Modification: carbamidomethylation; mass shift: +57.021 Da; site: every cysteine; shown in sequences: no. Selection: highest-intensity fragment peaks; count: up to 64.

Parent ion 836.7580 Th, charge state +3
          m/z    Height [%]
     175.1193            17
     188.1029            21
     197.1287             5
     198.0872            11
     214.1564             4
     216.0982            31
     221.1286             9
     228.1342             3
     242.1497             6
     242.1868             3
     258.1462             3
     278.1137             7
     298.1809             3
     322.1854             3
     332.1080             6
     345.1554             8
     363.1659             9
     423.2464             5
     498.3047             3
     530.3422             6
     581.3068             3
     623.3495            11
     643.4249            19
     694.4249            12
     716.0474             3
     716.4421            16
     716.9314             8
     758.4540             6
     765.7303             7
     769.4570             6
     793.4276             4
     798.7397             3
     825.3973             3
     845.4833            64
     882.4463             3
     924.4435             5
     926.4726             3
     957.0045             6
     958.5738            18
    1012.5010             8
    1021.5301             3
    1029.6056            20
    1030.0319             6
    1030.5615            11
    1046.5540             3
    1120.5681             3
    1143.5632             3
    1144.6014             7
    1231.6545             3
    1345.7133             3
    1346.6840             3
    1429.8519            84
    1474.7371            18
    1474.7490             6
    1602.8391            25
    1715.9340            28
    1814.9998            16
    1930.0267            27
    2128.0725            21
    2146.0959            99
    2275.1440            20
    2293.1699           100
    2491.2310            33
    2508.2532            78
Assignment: NTFSEDVLKENSDAISDLNKLR (confidence 99%)
Theoretical neutral mass: 2507.2504 Da; Precursor mass error: +0.7 ppm; Share of listed intensity explained: 70%; Bond coverage: 18 of 21; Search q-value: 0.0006; Protein's organism: Nematostella vectensis
Peak identities: 175.1193 [y1], 188.1029 [a2], 198.0872 [b2-H2O], 216.0982 [b2], 228.1342 [int LN], 242.1868 [int LK], 258.1462 [int KE], 332.1080 [int SED], 345.1554 [b3-H2O], 363.1659 [b3], 423.2464 [y7²⁺], 530.3422 [y4], 643.4249 [y5], 758.4540 [y6], 798.7397 [y21³⁺], 845.4833 [y7], 957.0045 [y17-NH3²⁺], 958.5738 [y8], 1021.5301 [y18-NH3²⁺], 1029.6056 [y9], 1030.0319 [y18²⁺], 1231.6545 [y11], 1345.7133 [y12], 1474.7490 [y13], 1602.8391 [y14], 1715.9340 [y15], 1814.9998 [y16], 1930.0267 [y17], 2128.0725 [y19-H2O], 2146.0959 [y19], 2275.1440 [y20-H2O], 2293.1699 [y20], 2508.2532 [p]

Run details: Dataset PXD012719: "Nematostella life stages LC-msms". Sample organism: Nematostella vectensis. Protease: trypsin. Measured on Q Exactive. Processing: isotope clusters collapsed and converted to charge 1; other peaks left as measured.